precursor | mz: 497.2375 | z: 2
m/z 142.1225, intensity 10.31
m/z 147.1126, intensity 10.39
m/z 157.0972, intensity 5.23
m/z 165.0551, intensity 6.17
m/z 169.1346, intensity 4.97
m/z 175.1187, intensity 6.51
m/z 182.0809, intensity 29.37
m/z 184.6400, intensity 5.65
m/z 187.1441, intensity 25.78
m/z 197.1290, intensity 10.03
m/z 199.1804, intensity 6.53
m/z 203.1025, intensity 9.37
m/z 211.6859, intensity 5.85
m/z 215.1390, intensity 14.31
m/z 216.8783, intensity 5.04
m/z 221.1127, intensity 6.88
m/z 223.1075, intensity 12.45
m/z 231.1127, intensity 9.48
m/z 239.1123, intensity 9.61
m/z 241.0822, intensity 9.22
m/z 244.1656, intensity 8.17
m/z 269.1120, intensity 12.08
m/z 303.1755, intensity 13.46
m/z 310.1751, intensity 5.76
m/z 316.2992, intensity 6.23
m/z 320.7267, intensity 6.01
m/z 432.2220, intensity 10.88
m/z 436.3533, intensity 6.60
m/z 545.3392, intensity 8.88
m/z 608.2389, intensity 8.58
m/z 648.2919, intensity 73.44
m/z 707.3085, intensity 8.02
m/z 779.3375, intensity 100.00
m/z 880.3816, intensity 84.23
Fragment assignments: 175.12 y1 | 187.14 a2 | 197.13 b2-H2O | 215.14 b2 | 303.18 y2 | 432.22 y3 | 648.29 y5 | 779.34 y6 | 880.38 y7
Proposed peptide: ITMSEEQR
ID confidence: 99%
PTMs: none; Elemental formula: C39H68N12O16S; Explained intensity: 61%; Bonds covered: 6 of 7; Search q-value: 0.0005; Organism: Homo sapiens; Measured neutral mass: 992.460 Da

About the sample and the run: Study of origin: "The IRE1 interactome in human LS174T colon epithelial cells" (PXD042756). The sample originates from Homo sapiens. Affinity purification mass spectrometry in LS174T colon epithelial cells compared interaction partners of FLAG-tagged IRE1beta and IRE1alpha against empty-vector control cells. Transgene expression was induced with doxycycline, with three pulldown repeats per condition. Sample details: strain: LS174T; material: colon epithelial cell line. Digested with trypsin. The experiment used Q Exactive as its mass spectrometer. The peak lists were processed by MaxQuant, which moves fragments of known charge to their 1+ m/z.